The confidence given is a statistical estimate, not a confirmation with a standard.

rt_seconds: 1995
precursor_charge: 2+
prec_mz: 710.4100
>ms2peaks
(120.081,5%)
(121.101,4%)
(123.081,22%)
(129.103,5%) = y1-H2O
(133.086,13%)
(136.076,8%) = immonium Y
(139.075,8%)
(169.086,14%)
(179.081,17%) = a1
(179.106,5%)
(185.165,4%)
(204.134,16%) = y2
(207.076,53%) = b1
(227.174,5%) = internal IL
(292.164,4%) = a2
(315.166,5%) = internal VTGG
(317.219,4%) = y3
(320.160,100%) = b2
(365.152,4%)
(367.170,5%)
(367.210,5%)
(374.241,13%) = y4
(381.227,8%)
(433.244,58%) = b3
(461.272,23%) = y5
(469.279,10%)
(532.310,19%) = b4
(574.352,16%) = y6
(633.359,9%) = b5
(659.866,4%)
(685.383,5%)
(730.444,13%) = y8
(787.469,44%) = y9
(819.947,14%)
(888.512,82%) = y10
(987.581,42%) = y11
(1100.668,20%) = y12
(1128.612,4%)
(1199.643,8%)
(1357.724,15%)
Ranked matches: {"[Carbamyl]-YILVTGGVISGIGK": 0.90}
Elemental formula: C65H110N16O19
Calculated mass: 1418.8133 Da
Explained intensity: 78%

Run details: The sample under study is from Homo sapiens. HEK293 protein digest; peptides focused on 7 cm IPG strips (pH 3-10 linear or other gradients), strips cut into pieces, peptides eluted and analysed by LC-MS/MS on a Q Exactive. Sample conditions: run type: fraction series; strain: HEK293; material: cells; fraction: 15. The proteins underwent trypsin digestion. Fragmentation used: HCD.